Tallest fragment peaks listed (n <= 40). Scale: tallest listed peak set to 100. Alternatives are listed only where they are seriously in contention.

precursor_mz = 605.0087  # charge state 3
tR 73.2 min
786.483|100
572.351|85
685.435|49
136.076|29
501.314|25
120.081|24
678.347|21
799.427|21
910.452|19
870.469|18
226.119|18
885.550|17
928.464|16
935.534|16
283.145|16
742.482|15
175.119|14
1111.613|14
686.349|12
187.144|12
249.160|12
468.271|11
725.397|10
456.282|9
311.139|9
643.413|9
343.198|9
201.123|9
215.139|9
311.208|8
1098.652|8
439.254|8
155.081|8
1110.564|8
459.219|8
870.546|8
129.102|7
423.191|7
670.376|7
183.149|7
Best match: QTLIVDEEVTLANVLR [confident]
Modifications: none
Calculated mass: 1811.9993 Da
Explained intensity: 59%
Neutral mass: 1812.004 Da
Peaks accounted for:
175.12: y1
501.31: y4
572.35: y5
685.44: y6
786.48: y7
885.55: y8
343.20: b3
456.28: b4
670.38: b6
799.43: b7
928.46: b8
439.25: b4-NH3
910.45: b8-H2O
1110.56: b10-H2O
187.14: int. TL-CO
201.12: int. VT
215.14: int. TL

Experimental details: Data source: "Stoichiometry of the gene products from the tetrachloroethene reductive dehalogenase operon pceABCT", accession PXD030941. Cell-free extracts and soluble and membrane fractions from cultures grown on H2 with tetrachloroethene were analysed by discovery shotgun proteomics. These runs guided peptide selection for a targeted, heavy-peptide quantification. For digestion, trypsin was used. Data were collected on Orbitrap Exploris 480.